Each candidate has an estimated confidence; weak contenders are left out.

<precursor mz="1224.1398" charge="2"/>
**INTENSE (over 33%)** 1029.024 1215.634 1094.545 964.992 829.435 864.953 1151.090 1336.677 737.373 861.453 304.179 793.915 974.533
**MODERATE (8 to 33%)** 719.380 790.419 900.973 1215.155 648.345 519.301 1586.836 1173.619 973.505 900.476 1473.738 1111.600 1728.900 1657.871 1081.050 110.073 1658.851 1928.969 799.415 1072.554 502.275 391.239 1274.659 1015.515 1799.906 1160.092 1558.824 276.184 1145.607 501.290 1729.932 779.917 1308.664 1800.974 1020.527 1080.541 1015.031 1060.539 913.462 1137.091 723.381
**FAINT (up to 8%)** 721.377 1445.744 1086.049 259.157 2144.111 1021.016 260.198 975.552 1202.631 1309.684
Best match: RFPPATENFLYHLAAAEQMLK 99%
Elemental formula: C113H171N29O30S
Matched intensity: 84%
Observed mass: 2446.265 Da
Marked peaks:
- Imm-H, 110.073
- y2, 260.198
- a2, 276.184
- b2, 304.179
- y3, 391.239
- y4-H2O, 501.290
- y4-NH3, 502.275
- y4, 519.301
- y5, 648.345
- y6, 719.380
- b12++, 737.373
- y7, 790.419
- b13++, 793.915
- b7, 799.415
- b14++, 829.435
- y8, 861.453
- b15++, 864.953
- b16++, 900.476
- b16++ 13C, 900.973
- b8, 913.462
- b17++, 964.992
- y9, 974.533
- y18-H2O++, 1015.031
- y18-NH3++, 1015.515
- b18++, 1029.024
- b9, 1060.539
- y19++, 1072.554
- b19++, 1094.545
- y10, 1111.600
- y20-H2O++, 1137.091
- b20++, 1151.090
- b10, 1173.619
- precursor-NH3++, 1215.634
- y11, 1274.659
- b11, 1336.677
- a12, 1445.744
- b12, 1473.738
- a13, 1558.824
- b13, 1586.836
- b14, 1657.871
- b15, 1728.900
- b17, 1928.969
- y19, 2144.111

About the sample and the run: Derived from Homo sapiens. Digestion enzyme: trypsin. The fragmentation method was HCD.